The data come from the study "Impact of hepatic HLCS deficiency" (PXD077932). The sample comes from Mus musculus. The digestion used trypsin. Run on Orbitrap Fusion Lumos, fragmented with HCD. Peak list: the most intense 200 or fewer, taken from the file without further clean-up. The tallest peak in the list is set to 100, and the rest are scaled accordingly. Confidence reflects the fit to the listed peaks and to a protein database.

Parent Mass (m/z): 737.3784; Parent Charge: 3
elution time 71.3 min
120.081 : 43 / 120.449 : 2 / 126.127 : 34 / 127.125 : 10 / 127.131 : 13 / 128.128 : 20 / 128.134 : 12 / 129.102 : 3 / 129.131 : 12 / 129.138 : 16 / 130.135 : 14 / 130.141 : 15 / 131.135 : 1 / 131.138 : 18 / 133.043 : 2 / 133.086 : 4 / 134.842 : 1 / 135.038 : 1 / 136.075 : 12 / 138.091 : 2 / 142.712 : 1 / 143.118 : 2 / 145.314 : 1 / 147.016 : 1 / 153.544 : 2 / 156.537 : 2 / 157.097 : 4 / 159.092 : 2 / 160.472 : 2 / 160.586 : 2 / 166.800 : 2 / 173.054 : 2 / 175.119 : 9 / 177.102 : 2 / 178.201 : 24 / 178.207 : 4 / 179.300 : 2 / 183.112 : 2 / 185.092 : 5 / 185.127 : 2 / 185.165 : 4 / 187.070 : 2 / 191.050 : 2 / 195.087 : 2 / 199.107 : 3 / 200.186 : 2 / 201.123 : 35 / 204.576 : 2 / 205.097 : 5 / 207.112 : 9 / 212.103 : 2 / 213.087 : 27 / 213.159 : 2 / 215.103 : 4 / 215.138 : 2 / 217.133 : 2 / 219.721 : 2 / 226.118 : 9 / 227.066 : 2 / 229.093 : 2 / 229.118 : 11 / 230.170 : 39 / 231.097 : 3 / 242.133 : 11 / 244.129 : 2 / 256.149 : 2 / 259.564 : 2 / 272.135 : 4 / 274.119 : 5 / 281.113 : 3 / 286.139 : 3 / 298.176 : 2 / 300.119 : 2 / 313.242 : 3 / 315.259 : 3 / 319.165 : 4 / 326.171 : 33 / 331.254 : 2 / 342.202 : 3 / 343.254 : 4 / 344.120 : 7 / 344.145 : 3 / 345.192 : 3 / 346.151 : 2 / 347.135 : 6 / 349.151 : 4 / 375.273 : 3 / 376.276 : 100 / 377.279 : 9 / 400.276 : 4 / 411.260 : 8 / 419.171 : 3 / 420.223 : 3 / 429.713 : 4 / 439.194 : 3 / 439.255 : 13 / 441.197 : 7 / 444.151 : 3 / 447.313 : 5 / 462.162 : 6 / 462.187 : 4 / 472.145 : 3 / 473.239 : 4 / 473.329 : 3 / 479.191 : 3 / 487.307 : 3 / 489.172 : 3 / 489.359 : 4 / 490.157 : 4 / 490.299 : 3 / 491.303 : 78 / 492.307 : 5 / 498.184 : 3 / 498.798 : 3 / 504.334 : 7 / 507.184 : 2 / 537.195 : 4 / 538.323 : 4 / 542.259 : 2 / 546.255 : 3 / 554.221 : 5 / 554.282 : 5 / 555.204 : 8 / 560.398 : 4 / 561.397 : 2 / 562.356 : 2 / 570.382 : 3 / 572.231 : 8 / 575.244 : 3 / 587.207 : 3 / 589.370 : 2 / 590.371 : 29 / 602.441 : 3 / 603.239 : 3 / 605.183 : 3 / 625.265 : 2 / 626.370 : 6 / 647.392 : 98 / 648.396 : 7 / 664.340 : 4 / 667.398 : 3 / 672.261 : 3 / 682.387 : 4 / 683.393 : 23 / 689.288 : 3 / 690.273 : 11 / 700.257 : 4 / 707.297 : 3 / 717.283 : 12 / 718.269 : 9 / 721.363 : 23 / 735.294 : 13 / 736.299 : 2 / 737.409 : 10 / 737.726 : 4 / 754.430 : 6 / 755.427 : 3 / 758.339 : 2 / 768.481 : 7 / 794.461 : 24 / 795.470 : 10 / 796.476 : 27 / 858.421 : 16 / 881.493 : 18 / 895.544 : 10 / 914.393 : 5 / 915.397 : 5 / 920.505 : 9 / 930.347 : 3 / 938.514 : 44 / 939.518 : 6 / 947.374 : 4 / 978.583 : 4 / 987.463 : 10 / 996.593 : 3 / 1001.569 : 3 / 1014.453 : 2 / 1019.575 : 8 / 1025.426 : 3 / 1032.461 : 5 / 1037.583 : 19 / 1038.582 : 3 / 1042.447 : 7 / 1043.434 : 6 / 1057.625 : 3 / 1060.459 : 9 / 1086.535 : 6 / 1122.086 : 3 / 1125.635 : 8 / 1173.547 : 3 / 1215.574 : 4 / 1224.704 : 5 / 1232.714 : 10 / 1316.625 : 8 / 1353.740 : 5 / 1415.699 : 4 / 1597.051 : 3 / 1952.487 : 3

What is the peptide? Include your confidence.
#1 DLDGNGYPDLIVGSFGVDK(tmt) | 99%

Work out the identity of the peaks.
376.276 [y1+], 647.392 [y4+], 491.303 [y2+], 938.514 [y7+], 120.081 [imm F], 230.170 [cleaved tag], 201.123 [a2+], 126.127 [tag reporter], 326.171 [int PDL], 590.371 [y3+], 213.087 [int PD], 794.461 [y5+], 128.128 [tag reporter], 1037.583 [y8+], 881.493 [y6+], 131.138 [tag reporter], 129.138 [tag reporter], 130.141 [tag reporter], 130.135 [tag reporter], 735.294 [b7+], 439.255 [int PDLI], 127.131 [tag reporter], 717.283 [b7-H2O+], 128.134 [tag reporter], 136.075 [imm Y], 129.131 [tag reporter], 229.118 [b2+], 127.125 [tag reporter], 795.470 [y5+ M+1], 1060.459 [b10+], 377.279 [y1+ M+1], 920.505 [y7-H2O+], 226.118 [int VGS-H2O], 718.269 [b7-NH3+], 555.204 [b6-NH3+], 572.231 [b6+], 1019.575 [y8-H2O+], 344.120 [int DGNG], 648.396 [y4+ M+1], 1042.447 [b10-H2O+], 939.518 [y7+ M+1], 1043.434 [b10-NH3+], 205.097 [int FG], 1032.461 [a10+], 492.307 [y2+ M+1], 185.092 [int PD-CO], 554.221 [b6-H2O+], 157.097 [int VG], 349.151 [int GSFG], 215.103 [int VD], 947.374 [b9+], 538.323 [int PDLIV], 185.165 [int IV-CO], 930.347 [b9-NH3+], 342.202 [int DLI], 129.102 [int VG-CO], 344.145 [b3+], 1038.582 [y8+ M+1], 707.297 [a7+], 1173.547 [b11+], 286.139 [int LDG], 498.184 [b5-NH3+], 244.129 [int VGS], 736.299 [b7+ M+1], 213.159 [int IV], 177.102 [int FG-CO], 229.093 [int GNG], 173.054 [int DG], 131.135 [tag reporter]

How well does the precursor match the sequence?
The error is +1.3 ppm relative to the theoretical m/z of 737.3775.

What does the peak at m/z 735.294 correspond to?
The annotation at m/z 735.294 is b7+, which stands for the first 7 residues (DLDGNGY), charge 1+.